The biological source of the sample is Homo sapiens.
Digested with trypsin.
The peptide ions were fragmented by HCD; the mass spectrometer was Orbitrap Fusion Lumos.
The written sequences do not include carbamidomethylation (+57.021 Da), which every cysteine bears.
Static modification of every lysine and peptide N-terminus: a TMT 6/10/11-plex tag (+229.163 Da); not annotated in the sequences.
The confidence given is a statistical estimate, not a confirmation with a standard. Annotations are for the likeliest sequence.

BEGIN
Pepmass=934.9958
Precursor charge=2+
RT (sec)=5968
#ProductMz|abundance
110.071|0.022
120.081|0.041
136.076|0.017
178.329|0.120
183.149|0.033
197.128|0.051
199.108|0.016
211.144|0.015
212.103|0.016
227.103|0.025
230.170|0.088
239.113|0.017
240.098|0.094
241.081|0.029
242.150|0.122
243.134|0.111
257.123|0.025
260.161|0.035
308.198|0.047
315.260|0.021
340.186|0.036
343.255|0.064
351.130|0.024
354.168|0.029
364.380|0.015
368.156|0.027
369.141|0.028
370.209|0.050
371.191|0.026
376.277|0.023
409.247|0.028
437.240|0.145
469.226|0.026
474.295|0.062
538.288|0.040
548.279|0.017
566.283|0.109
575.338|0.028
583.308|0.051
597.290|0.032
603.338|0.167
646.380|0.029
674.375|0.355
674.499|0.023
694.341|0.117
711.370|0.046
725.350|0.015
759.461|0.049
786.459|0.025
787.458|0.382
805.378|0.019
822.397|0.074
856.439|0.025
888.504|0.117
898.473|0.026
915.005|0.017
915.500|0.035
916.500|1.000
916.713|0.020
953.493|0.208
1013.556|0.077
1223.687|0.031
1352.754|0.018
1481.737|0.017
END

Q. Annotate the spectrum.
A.
mz,ion
260.16,y2
856.44,y7
953.49,y8
343.26,b1
474.30,b2
603.34,b3
674.38,b4
787.46,b5
916.50,b6
1013.56,b7
1223.69,b9
242.15,y2-H2O
243.13,y2-NH3
370.21,y3-H2O
371.19,y3-NH3
315.26,a1
575.34,a3
646.38,a4
759.46,a5
888.50,a6
183.15,int(PL-CO)
199.11,int(EP-CO)
211.14,int(PL)
227.10,int(EP)
257.12,int(QQ)
308.20,int(PPL)
340.19,int(LEP)
437.24,int(LEPP)
469.23,int(PLEE)
566.28,int(PPLEE)
597.29,int(PLEEQ)
694.34,int(PPLEEQ)
725.35,int(PLEEQQ)
230.17,whole tag

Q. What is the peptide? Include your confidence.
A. LMEALEPPLEEQQI
Chance of being right: 99%

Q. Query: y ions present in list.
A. y2, y7 and y8.